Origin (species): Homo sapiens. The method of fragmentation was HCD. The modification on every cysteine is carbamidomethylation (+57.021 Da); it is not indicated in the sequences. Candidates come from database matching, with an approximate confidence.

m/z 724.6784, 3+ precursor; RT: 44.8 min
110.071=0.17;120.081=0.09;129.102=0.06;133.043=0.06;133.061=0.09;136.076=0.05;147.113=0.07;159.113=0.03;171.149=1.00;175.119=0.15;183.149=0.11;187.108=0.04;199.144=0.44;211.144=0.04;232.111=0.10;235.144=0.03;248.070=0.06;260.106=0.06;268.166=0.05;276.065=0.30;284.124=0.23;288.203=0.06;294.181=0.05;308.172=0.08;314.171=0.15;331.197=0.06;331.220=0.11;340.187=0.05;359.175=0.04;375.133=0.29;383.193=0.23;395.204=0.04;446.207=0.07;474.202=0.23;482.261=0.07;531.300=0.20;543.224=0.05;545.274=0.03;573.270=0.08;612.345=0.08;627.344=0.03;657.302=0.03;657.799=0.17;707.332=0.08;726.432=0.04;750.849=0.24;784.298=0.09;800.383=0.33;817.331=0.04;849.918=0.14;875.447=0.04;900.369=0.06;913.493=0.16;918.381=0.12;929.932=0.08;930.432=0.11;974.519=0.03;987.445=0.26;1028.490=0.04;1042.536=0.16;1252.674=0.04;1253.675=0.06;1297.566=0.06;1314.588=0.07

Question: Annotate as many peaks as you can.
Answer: y1 +R 175.119 | y2 +R 331.220 | y4 +AE 531.300 | y10 1314.588 | y10++ 657.799 | y11++ +V 707.332 | y12++ +S 750.849 | y13++ +V 800.383 | y14++ +V 849.918 | y15++ +C 929.932 | y16++ +D 987.445 | b2 +VV 199.144 | b3 +D 314.171 | b4 +C 474.202 | b5 +V 573.270 | y10-NH3 1297.566 | a2 171.149 | a4 446.207 | a5 545.274 | int(VS-CO) 159.113 | int(VS) 187.108 | int(CV-CO) 232.111 | int(DC-CO) 248.070 | int(CV) 260.106 | int(DC) 276.065 | int(CVV) 359.175 | int(VDC) 375.133 | int(PCFYTD) 784.298 | imm F 120.081 | imm C(cam) 133.043 | imm Y 136.076 | y15++ isotope 930.432

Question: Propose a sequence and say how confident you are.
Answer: VVDCVVSVPCFYTDAERR
Est. probability: 0.99
Alternative assignments: none

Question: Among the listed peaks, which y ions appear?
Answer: y1, y2, y4, y10, y11, y12, y13, y14, y15 and y16.

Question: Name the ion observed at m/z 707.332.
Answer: That peak, m/z 707.332, is y11++: the last 11 residues (VPCFYTDAERR), charge 2+.

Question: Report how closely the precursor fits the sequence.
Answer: Using the theoretical m/z of 724.6786, one obtains an error of -0.3 ppm.